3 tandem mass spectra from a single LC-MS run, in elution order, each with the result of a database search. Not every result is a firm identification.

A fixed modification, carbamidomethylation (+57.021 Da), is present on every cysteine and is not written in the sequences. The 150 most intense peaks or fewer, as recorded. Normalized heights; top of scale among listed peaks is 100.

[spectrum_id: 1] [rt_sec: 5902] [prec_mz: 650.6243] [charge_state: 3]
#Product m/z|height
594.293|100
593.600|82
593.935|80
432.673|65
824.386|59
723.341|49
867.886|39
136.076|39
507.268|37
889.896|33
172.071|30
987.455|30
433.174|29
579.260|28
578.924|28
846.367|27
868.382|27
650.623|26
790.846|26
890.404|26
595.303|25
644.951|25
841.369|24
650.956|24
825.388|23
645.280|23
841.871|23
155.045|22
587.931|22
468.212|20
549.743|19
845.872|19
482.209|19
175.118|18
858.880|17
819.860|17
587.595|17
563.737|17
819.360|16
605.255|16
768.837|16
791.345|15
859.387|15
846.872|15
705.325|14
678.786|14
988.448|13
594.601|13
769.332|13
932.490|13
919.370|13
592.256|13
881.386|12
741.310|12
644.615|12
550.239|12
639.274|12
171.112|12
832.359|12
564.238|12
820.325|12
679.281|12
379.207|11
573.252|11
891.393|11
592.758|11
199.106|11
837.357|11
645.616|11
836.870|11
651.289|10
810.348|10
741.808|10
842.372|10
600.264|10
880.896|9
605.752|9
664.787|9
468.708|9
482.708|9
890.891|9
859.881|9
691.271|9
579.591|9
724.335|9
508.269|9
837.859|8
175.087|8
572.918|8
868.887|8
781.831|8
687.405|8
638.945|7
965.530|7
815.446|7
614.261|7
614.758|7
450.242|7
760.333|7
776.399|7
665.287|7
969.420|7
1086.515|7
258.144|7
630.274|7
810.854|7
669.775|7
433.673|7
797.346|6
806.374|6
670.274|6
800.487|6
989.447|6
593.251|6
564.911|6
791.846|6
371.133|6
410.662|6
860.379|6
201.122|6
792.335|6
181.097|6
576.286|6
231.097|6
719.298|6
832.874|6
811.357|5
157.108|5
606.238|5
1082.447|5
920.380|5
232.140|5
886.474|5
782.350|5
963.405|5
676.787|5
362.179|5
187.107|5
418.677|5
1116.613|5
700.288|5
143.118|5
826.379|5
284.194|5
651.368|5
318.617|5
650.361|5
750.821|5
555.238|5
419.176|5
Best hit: GNPTVEVEVYTESGAFGR + a calcium ion in place of two protons (+37.947 Da) (site open) (confidence 0.90)
Protein: Enolase (eno, A0ABN3ZFQ3)
Protein's organism: Bacillus atrophaeus
Assigned peaks:
imm Y: 136.076
b2-NH3: 155.045
y1-H2O: 157.108
int. PT-CO: 171.112
b2: 172.071
y1: 175.118
int. PT-H2O: 181.097
int. PT: 199.106
int. TV: 201.122
int. TE: 231.097
y2: 232.140
y3: 379.207
y4: 450.242
y5: 507.268
y5 isotope: 508.269
y6-H2O: 576.286
y16³⁺: 593.600
y16³⁺ isotope: 593.935
y6: 594.293
prec-H2O³⁺: 644.615
prec-NH3³⁺: 644.951
prec-NH3³⁺ isotope: 645.280
prec-NH3³⁺ 2nd isotope: 645.616
prec³⁺: 650.623
prec³⁺ isotope: 650.956
prec³⁺ 2nd isotope: 651.289
y7-H2O: 705.325
y7: 723.341
y13²⁺: 741.310
y13²⁺ isotope: 741.808
y14-H2O²⁺: 781.831
y14²⁺: 790.846
y14²⁺ isotope: 791.345
y14²⁺ 2nd isotope: 791.846
y8-H2O: 806.374
y8: 824.386
y8 isotope: 825.388
y15-H2O²⁺: 832.359
y15²⁺: 841.369
y15²⁺ isotope: 841.871
y15²⁺ 2nd isotope: 842.372
y16-H2O²⁺: 880.896
y16-NH3²⁺: 881.386
y16²⁺: 889.896
y16²⁺ isotope: 890.404
b9: 963.405
y9: 987.455
y10: 1086.515

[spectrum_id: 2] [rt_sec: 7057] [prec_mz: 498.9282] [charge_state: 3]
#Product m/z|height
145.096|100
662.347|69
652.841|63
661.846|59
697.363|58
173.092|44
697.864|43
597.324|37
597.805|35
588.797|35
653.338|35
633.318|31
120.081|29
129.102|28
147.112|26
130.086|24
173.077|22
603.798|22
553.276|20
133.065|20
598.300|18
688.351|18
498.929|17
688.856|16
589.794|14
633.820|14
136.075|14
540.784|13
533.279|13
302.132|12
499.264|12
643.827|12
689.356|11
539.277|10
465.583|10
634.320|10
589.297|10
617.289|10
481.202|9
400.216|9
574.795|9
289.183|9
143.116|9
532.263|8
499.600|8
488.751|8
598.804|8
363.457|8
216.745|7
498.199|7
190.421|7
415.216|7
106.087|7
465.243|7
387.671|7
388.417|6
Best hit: TAEIVVAIIEEAAK plus a calcium ion in place of two protons (+37.947 Da), site not determined (confidence 0.40)
Assigned peaks:
y1-H2O: 129.102
y1-NH3: 130.086
y3²⁺: 145.096
y1: 147.112
b2: 173.092
y3: 289.183
b3: 302.132
y4-H2O: 400.216
b4: 415.216
y13³⁺: 465.243
prec³⁺: 498.929
prec³⁺ isotope: 499.264
prec³⁺ 2nd isotope: 499.600
y10-NH3²⁺: 532.263
y10²⁺: 540.784
y11²⁺: 597.324
y12-H2O²⁺: 652.841
y12-H2O²⁺ isotope: 653.338
y12²⁺: 661.846
y12²⁺ isotope: 662.347
y13-H2O²⁺: 688.351
y13-H2O²⁺ isotope: 688.856
y13-H2O²⁺ 2nd isotope: 689.356
y13²⁺: 697.363
y13²⁺ isotope: 697.864

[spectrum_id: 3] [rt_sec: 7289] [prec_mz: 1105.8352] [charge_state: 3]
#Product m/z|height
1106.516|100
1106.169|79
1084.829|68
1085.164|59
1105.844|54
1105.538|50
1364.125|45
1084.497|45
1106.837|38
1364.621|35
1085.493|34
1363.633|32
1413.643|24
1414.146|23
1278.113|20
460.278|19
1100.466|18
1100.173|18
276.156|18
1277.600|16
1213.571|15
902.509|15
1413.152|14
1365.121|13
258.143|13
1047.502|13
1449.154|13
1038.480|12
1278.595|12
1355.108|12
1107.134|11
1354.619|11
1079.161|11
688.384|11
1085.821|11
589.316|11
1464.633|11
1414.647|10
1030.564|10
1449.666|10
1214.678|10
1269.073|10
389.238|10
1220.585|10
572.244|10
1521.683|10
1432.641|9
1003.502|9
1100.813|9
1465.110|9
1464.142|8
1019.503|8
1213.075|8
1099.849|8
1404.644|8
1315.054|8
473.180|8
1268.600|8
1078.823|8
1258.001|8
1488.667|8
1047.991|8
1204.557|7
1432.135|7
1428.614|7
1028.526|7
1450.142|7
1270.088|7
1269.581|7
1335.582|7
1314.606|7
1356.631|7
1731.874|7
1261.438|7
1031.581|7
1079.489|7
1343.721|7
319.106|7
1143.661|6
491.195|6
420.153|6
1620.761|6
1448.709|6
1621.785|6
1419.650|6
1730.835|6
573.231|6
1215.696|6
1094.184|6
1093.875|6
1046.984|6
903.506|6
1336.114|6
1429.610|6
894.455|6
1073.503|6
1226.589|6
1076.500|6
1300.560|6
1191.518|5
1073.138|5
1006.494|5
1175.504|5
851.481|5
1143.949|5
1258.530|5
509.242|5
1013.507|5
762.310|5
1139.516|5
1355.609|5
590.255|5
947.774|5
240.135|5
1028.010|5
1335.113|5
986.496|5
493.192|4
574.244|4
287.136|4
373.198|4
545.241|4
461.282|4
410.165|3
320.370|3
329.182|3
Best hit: GM[Oxidation]NTAVGDEGGFAPNLGSNEEALQTIVEAIEK with a calcium ion in place of two protons (+37.947 Da) (unlocalised) (confidence 0.90)
Protein: Enolase (eno, A0ABN3ZFQ3)
Protein's organism: Bacillus atrophaeus
Assigned peaks:
y2-H2O: 258.143
y2: 276.156
int. NTA: 287.136
b3: 319.106
int. TAVG: 329.182
y3: 389.238
b4: 420.153
y4: 460.278
y4 isotope: 461.282
b5-H2O: 473.180
b5: 491.195
b6-H2O: 572.244
b6-NH3: 573.231
y5: 589.316
b6: 590.255
y6: 688.384
b8: 762.310
y8: 902.509
y8 isotope: 903.506
y9: 1030.564
y19-NH3²⁺: 1038.480
y19²⁺: 1046.984
y20-H2O²⁺: 1073.503
prec-CH4SO³⁺: 1084.497
prec-CH4SO³⁺ isotope: 1084.829
prec-CH4SO³⁺ 2nd isotope: 1085.164
prec-CH4SO³⁺ 3rd isotope: 1085.493
prec-H2O³⁺: 1099.849
y10: 1143.661
y23-NH3²⁺: 1204.557
y23²⁺: 1213.075
y23²⁺ isotope: 1213.571
y11: 1214.678
y24-H2O²⁺: 1268.600
y24-NH3²⁺: 1269.073
y24-NH3²⁺ isotope: 1269.581
y24-NH3²⁺ 2nd isotope: 1270.088
y24²⁺: 1277.600
y24²⁺ isotope: 1278.113
y25²⁺: 1335.113
y12: 1343.721
y26-H2O²⁺: 1354.619
y26²⁺: 1363.633
y26²⁺ isotope: 1364.125
y26²⁺ 2nd isotope: 1364.621
y26²⁺ 3rd isotope: 1365.121
y27-NH3²⁺: 1404.644
y27²⁺: 1413.152
y27²⁺ isotope: 1413.643
y27²⁺ 2nd isotope: 1414.146
y27²⁺ 3rd isotope: 1414.647
y28²⁺: 1448.709
y31-H2O²⁺: 1620.761

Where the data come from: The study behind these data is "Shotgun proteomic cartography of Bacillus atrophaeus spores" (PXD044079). This sample is of Bacillus atrophaeus ATCC 9372 origin. The sample: strain: ATCC 9372; material: spores; extract: SDS-PAGE single band, trypsin digest. The proteins had been digested by trypsin. Which instrument? Q Exactive HF.